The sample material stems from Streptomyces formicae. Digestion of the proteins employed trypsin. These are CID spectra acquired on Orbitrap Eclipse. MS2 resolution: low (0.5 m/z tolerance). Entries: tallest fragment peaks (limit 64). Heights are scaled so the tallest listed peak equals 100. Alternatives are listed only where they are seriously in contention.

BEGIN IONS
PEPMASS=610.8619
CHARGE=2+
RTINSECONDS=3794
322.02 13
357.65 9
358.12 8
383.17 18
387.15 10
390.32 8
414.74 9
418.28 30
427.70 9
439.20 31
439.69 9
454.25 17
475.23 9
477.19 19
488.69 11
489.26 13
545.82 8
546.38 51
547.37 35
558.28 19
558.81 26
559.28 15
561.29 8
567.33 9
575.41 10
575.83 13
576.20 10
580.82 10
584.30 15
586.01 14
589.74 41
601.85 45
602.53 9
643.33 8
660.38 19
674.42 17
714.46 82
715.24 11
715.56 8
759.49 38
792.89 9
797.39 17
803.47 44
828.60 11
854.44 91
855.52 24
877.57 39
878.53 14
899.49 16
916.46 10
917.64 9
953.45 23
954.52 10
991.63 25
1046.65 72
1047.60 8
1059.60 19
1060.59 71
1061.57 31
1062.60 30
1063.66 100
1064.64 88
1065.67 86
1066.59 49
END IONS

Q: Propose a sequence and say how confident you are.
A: [TMTpro]-IEIVSAER (99%)

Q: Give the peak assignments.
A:
- 358.12: y3-NH3
- 390.32: a1
- 418.28: b1
- 561.29: y5
- 601.85: parent-H2O++
- 660.38: b3
- 674.42: y6
- 759.49: b4
- 803.47: y7
- 828.60: b5-H2O
- 899.49: b6-H2O
- 1046.65: b7
- 1047.60: b7 13C

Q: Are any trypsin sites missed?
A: No site was missed.

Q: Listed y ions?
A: y5, y6 and y7.

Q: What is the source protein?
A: CCA tRNA nucleotidyltransferase (J4032_36510, A0ABY3WUC4), residues 221 to 228 (other genes whose proteins hold it: 1).